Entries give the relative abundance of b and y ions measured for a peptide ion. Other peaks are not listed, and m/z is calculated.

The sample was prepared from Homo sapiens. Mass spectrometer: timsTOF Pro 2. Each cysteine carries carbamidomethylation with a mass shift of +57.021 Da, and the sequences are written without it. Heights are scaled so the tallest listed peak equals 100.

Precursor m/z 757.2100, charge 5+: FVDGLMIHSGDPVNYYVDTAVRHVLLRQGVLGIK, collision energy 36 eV
247.144 41 b2
362.171 100 b3
419.193 38 b4
430.302 29 y4
435.780 64 y8^2
529.371 48 y5
586.774 32 b11^2
663.317 12 b6
684.834 39 b13^2
714.451 54 y7
776.401 37 b7
794.512 47 y14^2
823.388 46 b15^2
870.552 32 y8
880.555 37 y16^2
913.460 24 b8
938.068 43 y17^2
983.636 36 y9
987.602 45 y18^2
1057.514 46 b10
1069.134 46 y19^2
1150.666 65 y20^2
1172.541 24 b11
1207.687 20 y21^2
1269.593 14 b12
1391.772 35 y25^2
1435.288 13 y26^2
1482.705 22 b14

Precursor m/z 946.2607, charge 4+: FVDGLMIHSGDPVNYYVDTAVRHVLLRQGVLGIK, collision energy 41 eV
532.277 50 b5
741.856 67 b14^2
776.401 53 b7
913.460 74 b8
938.068 64 y17^2
1000.492 30 b9
1011.967 100 b18^2
1172.541 61 b11
1435.288 35 y26^2

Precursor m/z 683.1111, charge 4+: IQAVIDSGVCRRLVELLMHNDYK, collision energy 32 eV
310.176 75 y2
313.187 100 b3
412.255 50 b4
600.314 89 b11^2
631.316 40 y10^2
640.366 46 b6
727.398 43 b7
962.046 48 b17^2
1159.591 32 y19^2
1374.709 33 y11

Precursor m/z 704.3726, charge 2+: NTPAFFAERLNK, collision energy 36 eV
216.098 30 b2
374.240 32 y3
384.188 27 b4
530.341 42 y4
531.256 33 b5
659.383 55 y5
678.325 23 b6
730.421 88 y6
877.489 27 y7
878.404 11 b8
1024.557 50 y8
1034.505 15 b9
1095.595 37 y9
1147.589 24 b10
1192.647 100 y10
1261.632 50 b11

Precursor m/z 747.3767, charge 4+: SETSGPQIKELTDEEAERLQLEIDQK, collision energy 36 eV
217.082 58 b2
275.171 93 y2
318.130 88 b3
390.198 77 y3
405.162 41 b4
462.183 50 b5
503.282 43 y4
559.236 46 b6
571.830 15 y9^2
585.804 56 b11^2
632.325 32 y5
671.870 78 y11^2
693.841 47 b13^2
736.391 70 y12^2
745.409 46 y6
758.362 7 b14^2
800.378 69 b8
800.912 74 y13^2
858.402 100 b16^2
858.426 69 y14^2
908.950 64 y15^2
928.473 62 b9
986.552 22 y8
1030.013 62 y17^2
1057.516 31 b10
1094.061 51 y18^2
1150.603 62 y19^2
1170.600 27 b11
1271.648 47 b12
1386.675 28 b13

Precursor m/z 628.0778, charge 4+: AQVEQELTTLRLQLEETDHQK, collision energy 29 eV
200.103 65 b2
299.171 40 b3
412.230 56 y3
428.214 46 b4
443.699 39 y7^2
500.241 47 y8^2
527.257 56 y4
556.273 58 b5
628.305 72 y5
685.315 47 b6
698.863 64 y11^2
755.405 47 y12^2
757.348 21 y6
798.399 34 b7
805.928 100 y13^2
856.452 46 y14^2
876.978 42 b15^2
886.390 36 y7
912.994 42 y15^2
977.516 52 y16^2
999.474 38 y8
1000.495 38 b9
1041.545 35 y17^2
1127.533 10 y9

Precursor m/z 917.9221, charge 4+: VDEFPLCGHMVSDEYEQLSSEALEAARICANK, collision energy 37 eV
215.103 13 b2
261.156 7 y2
332.193 2 y3
344.145 100 b3
381.208 9 y6^2
452.245 11 y8^2
491.214 97 b4
492.223 72 y4
516.766 11 y9^2
528.234 14 b9^2
573.308 14 y10^2
588.266 16 b5
593.755 18 b10^2
605.308 8 y5
608.827 23 y11^2
643.289 15 b11^2
673.348 12 y12^2
686.805 14 b12^2
701.350 26 b6
716.864 23 y13^2
744.318 10 b13^2
760.380 20 y14^2
761.409 11 y6
808.840 26 b14^2
816.922 56 y15^2
832.446 10 y7
861.381 9 b7
880.952 55 y16^2
890.371 17 b15^2
903.483 5 y8
918.403 10 b8
945.473 50 y17^2
954.893 24 b16^2
1018.922 32 b17^2
1027.005 16 y18^2
1032.526 4 y9
1055.462 11 b9
1075.464 29 b18^2
1091.526 6 y19^2
1118.980 8 b19^2
1145.609 4 y10
1149.039 8 y20^2
1162.496 2 b20^2
1186.502 11 b10
1192.555 52 y21^2
1216.647 9 y11
1242.090 8 y22^2
1262.536 8 b22^2
1285.570 9 b11
1307.610 7 y23^2
1345.689 6 y12
1372.602 11 b12
1376.139 9 y24^2
1404.650 11 y25^2
1432.721 9 y13
1454.636 1 b26^2
1484.665 1 y26^2
1487.629 11 b13
1532.687 10 b27^2
1616.672 8 b14
1632.837 5 y15

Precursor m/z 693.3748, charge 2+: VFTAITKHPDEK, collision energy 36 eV
276.155 55 y2
348.192 83 b3
391.182 39 y3
419.229 49 b4
488.235 100 y4
625.294 65 y5
753.389 54 y6
761.456 52 b7
854.437 47 y7
967.521 53 y8
1038.558 34 y9
1110.594 35 b10
1139.605 14 y10